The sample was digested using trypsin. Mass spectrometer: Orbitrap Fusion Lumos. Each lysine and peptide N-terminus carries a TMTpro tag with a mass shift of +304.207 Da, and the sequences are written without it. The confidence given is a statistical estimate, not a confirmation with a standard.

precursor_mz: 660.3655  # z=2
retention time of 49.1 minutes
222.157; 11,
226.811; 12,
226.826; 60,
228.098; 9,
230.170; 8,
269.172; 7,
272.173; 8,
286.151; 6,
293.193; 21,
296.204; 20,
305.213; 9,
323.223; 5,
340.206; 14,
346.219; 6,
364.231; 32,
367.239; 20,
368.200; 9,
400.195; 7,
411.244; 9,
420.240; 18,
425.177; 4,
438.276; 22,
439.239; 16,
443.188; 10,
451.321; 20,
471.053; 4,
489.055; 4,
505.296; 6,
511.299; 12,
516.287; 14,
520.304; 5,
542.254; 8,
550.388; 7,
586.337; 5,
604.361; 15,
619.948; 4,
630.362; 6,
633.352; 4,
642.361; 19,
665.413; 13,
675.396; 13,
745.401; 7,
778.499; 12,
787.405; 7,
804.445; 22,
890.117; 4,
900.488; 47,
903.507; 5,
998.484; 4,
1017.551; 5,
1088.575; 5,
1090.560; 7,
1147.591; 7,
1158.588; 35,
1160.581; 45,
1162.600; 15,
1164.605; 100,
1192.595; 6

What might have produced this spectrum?
DLAAEVNAGR (0.99)

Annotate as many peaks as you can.
900.49 y9, 804.45 b5, 420.24 b1, 604.36 b3, 516.29 y5, 675.40 b4, 305.21 intact tag, 400.20 y4-NH3, 787.41 y8, 286.15 y3-NH3, 1017.55 b7, 903.51 b6

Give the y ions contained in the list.
y5, y8 and y9.